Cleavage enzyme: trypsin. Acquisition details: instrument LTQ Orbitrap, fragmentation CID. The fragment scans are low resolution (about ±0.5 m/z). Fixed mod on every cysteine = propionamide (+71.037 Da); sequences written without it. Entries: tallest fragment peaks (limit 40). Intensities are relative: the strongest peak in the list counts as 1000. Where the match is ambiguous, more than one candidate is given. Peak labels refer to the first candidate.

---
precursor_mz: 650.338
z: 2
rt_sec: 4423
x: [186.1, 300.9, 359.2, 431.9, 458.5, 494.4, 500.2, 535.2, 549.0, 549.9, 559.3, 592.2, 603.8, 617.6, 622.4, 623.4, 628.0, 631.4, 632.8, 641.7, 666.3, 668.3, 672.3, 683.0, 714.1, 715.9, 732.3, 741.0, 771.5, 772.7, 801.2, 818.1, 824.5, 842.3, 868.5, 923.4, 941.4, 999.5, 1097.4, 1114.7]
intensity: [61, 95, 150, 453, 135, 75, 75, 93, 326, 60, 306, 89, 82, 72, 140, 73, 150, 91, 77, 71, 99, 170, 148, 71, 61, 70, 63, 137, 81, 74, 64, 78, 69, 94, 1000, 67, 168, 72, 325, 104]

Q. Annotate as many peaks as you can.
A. 186.1 (b2) | 300.9 (b3) | 359.2 (y3) | 431.9 (b4) | 458.5 (y4) | 500.2 (y9++) | 549.0 (y10-H2O++ or b10++) | 559.3 (y5) | 628.0 (b6) | 672.3 (y6) | 741.0 (b7) | 771.5 (y7) | 824.5 (b8-H2O) | 842.3 (b8) | 868.5 (y8) | 923.4 (b9-H2O) | 941.4 (b9) | 999.5 (y9) | 1097.4 (b10) | 1114.7 (y10)

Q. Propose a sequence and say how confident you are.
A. NADMPVLTVRPS
How sure: 99%
Runners-up: none close

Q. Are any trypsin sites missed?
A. None present.

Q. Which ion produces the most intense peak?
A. m/z 868.5 is identified as y8, representing the last 8 residues (PVLTVRPS), charge 1+.

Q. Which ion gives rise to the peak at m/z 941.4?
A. The ion observed at m/z 941.4 is b9. It represents the first 9 residues (NADMPVLTV), charge 1+.

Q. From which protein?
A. Universal stress protein (Defa_17720, A0ABQ0E902), residues 135 to 146.